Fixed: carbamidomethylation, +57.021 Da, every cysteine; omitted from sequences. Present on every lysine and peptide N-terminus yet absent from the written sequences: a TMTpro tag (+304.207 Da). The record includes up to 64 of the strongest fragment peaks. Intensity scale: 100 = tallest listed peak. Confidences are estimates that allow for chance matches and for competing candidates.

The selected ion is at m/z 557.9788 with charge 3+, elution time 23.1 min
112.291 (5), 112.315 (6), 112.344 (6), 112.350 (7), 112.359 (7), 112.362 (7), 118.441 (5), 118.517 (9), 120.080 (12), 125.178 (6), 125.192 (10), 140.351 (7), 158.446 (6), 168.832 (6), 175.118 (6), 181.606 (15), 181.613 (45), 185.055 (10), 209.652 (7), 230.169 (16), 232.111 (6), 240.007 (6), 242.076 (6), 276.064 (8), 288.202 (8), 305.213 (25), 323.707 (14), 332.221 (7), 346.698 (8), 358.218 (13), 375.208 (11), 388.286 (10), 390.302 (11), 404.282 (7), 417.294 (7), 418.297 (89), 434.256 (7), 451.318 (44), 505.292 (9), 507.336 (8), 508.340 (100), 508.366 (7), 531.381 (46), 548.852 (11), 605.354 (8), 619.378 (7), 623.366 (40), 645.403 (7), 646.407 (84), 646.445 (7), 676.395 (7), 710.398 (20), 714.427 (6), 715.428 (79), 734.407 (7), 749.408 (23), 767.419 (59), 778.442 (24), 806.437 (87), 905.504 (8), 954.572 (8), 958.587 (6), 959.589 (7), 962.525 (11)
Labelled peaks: y1 +K (451.318), y2 +G (508.340), y3 +D (623.366), y4 +S (710.398), y5 +G (767.419), b1 +I (418.297), b2 +I (531.381), b3 +D (646.407), b4 +C (806.437), b5 +V (905.504), b6 +G (962.525), y3-H2O (605.354), y4-H2O^2 (346.698), y5-H2O (749.408), y5-H2O^2 (375.208), a1 (390.302), a4 (778.442), int. DC (276.064), intact tag (305.213)
Peptide call: IIDCVGSDGK
P(correct): 99%
Other possibilities: none
Elemental formula: C59[13C]14H124N14[15N]4O23S | Theoretical neutral mass: 1670.9159 Da | Mass error: -0.8 ppm | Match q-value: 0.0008 | Protein's organism: Homo sapiens

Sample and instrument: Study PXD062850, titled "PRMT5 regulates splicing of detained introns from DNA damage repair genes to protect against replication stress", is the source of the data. The material is from Homo sapiens. Conditions of this sample: material: Merkel cell carcinoma cells. The peptides result from digestion with trypsin. Instrument: Orbitrap Eclipse; fragmentation: HCD.